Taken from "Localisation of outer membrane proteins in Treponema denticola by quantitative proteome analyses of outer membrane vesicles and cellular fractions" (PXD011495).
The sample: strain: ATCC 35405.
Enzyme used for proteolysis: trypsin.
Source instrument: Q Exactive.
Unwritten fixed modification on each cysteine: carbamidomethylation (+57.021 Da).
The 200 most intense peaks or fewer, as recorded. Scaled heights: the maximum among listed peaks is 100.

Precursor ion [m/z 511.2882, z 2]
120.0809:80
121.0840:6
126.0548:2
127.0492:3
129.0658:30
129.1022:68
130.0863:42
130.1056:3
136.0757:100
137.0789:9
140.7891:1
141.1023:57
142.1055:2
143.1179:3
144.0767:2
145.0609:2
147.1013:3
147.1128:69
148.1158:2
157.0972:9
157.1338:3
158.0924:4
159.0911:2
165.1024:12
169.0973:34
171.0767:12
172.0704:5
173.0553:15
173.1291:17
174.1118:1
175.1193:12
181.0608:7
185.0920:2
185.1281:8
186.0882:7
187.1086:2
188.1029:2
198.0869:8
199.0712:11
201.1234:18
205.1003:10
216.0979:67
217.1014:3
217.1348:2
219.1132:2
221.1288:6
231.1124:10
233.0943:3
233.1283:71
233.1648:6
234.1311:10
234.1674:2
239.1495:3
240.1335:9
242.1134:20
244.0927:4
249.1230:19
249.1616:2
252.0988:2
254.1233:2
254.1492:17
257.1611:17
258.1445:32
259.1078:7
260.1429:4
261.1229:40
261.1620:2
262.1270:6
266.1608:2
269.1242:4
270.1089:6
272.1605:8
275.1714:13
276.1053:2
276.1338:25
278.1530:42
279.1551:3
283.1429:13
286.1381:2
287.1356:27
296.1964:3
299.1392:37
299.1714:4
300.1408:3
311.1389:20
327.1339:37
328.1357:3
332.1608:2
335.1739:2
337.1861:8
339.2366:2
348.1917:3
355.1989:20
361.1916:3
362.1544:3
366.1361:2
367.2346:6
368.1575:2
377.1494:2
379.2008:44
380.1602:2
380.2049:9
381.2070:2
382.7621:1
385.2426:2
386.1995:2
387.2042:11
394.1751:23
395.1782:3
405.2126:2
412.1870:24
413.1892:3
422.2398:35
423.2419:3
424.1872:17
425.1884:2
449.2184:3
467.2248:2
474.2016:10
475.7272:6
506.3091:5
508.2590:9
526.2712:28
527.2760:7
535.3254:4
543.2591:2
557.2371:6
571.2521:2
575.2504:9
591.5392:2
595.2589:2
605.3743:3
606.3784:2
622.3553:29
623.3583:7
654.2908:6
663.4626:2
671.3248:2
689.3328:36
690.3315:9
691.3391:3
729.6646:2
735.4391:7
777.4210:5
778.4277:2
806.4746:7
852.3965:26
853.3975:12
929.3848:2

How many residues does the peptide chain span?
It contains 9 residues.

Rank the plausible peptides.
TNAISIFQK, probability 99%

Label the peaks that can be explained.
120.08 immonium F, 147.11 y1, 129.10 y1-H2O, 216.10 b2, 130.09 y1-NH3, 422.24 y3, 258.14 y2-NH3, 622.36 y5, 287.14 b3, 254.15 int(AIS-H2O), 257.16 y2-H2O, 275.17 y2, 199.07 b2-NH3, 198.09 b2-H2O, 272.16 int(AIS), 735.44 y6, 623.36 y5 isotope, 806.47 y7, 121.08 immonium F isotope, 270.11 b3-NH3, 269.12 b3-H2O, 535.33 y4, 299.17 int(NAI), 348.19 int(SIF), 130.11 y1-H2O isotope, 217.10 b2 isotope, 423.24 y3 isotope, 188.10 a2, 405.21 y3-NH3, 385.24 int(AISI), 148.12 y1 isotope

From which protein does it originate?
GerMN domain-containing protein (TDE_2081, Q73KY6), residues 38 to 46.

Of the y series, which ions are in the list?
y1, y2, y3, y4, y5, y6 and y7.

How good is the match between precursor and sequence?
Theory gives m/z 511.2875; the error is then +1.4 ppm.